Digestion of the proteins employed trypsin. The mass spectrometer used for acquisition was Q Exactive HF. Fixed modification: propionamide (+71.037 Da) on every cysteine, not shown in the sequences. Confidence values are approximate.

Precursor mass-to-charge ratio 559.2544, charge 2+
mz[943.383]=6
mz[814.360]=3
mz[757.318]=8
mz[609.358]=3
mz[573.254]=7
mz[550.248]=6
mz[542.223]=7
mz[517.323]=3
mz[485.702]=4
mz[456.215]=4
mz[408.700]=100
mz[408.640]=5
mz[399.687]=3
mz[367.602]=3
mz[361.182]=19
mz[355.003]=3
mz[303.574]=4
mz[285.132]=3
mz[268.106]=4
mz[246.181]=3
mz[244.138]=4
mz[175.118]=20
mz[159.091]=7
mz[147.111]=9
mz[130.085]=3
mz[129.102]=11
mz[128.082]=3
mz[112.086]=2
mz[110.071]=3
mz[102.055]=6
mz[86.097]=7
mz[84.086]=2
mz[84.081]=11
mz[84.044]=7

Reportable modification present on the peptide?
No, none.

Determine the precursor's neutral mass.
1116.494 Da, found by subtracting 1.00728 from the m/z and multiplying the difference by 2.

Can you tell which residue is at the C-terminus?
Arginine, R.

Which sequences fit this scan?
WDSRPDGER (good)

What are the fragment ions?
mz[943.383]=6 [b8]
mz[814.360]=3 [b7]
mz[757.318]=8 [b6]
mz[609.358]=3 [none]
mz[573.254]=7 [y5]
mz[550.248]=6 [prec-H2O^2+]
mz[542.223]=7 [none]
mz[517.323]=3 [none]
mz[485.702]=4 [none]
mz[456.215]=4 [none]
mz[408.700]=100 [y7^2+]
mz[408.640]=5 [none]
mz[399.687]=3 [none]
mz[367.602]=3 [none]
mz[361.182]=19 [y3]
mz[355.003]=3 [none]
mz[303.574]=4 [none]
mz[285.132]=3 [none]
mz[268.106]=4 [none]
mz[246.181]=3 [none]
mz[244.138]=4 [SR internal]
mz[175.118]=20 [y1]
mz[159.091]=7 [immonium W]
mz[147.111]=9 [none]
mz[130.085]=3 [none]
mz[129.102]=11 [none]
mz[128.082]=3 [none]
mz[112.086]=2 [immonium R-NH3]
mz[110.071]=3 [none]
mz[102.055]=6 [immonium E]
mz[86.097]=7 [none]
mz[84.086]=2 [none]
mz[84.081]=11 [none]
mz[84.044]=7 [immonium E-H2O]

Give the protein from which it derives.
Tubulin tyrosine ligase like 12 (TTLL12, Q08E58), residues 600 to 608.

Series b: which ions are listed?
b6, b7 and b8.